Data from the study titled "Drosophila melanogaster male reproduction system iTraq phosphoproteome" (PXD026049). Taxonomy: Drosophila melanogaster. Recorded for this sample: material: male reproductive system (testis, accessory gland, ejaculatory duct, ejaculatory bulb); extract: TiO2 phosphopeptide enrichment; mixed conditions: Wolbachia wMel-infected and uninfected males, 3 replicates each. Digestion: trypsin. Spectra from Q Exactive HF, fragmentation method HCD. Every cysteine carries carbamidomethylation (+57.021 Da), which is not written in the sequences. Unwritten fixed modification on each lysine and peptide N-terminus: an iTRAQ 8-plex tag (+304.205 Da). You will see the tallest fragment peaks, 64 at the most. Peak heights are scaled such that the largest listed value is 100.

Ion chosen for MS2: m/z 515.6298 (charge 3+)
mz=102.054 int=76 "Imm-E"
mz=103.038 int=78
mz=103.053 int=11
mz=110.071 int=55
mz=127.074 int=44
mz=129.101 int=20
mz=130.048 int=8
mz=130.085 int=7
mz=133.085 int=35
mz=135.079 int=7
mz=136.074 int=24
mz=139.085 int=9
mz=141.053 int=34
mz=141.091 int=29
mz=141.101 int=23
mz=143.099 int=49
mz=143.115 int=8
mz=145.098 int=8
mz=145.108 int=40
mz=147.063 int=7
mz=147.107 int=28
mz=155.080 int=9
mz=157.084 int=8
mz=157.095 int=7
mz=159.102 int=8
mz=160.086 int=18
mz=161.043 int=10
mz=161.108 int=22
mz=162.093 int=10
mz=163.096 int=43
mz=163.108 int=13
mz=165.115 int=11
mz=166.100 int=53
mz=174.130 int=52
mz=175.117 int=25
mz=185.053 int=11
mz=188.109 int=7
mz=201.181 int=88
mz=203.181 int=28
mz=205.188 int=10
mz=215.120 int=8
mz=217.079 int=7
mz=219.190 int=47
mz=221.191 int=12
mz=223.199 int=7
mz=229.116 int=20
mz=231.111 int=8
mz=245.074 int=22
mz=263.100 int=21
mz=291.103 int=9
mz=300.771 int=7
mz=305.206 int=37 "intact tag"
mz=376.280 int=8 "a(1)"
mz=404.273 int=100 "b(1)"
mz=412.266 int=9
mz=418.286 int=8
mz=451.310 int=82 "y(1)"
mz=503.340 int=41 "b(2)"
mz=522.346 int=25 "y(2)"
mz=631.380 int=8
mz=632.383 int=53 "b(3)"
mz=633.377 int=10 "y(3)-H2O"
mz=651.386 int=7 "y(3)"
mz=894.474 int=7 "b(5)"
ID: VVEFDEAK - 90%
Formula: C56[13C]14H113N15[15N]2O21 | Error: -2.0 ppm | Backbone bonds with an ion: 6 of 7 | Observed mass: 1543.868 Da | Order not shown by the fragments: F4-D5